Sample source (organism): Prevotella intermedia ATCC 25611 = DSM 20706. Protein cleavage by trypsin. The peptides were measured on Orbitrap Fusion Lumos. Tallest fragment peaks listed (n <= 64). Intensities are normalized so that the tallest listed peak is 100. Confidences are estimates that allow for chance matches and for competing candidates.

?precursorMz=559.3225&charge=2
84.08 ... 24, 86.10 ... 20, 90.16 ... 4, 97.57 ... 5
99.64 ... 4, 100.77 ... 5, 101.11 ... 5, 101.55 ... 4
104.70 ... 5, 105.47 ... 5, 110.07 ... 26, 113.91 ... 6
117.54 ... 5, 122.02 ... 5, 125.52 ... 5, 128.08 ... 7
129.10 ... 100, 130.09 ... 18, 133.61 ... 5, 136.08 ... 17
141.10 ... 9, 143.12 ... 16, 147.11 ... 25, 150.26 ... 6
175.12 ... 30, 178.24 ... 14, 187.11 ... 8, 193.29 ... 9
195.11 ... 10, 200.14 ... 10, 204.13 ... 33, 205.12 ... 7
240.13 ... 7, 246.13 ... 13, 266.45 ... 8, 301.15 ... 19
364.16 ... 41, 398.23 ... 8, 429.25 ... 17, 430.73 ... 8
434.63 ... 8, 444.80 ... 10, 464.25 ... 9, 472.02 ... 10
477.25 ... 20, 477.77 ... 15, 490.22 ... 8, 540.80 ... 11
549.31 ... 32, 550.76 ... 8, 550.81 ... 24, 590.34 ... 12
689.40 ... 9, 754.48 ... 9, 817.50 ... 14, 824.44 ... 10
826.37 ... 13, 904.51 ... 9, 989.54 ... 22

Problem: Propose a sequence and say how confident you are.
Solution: {"KGDKVIIC(+57.02)GK": 0.99}

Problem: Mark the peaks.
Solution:
y1: 147.11
y2: 204.13
y3: 364.16
y4: 477.25
y5: 590.34
y6: 689.40
y7: 817.50
y9: 989.54
b3: 301.15
b4: 429.25
b7: 754.48
y1-H2O: 129.10
y1-NH3: 130.09
y2-NH3: 187.11
a1: 101.11
p-NH3^2: 550.81
imm(K-NH3): 84.08
imm(L/I): 86.10

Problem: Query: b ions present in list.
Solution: b3, b4 and b7.

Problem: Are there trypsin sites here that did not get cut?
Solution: missed=2; after K1 and K4.

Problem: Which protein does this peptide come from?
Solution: DNA-binding protein (CUC04_01980, A0A2G9IEU9), residues 129 to 138; number of other genes with the same peptide: 8.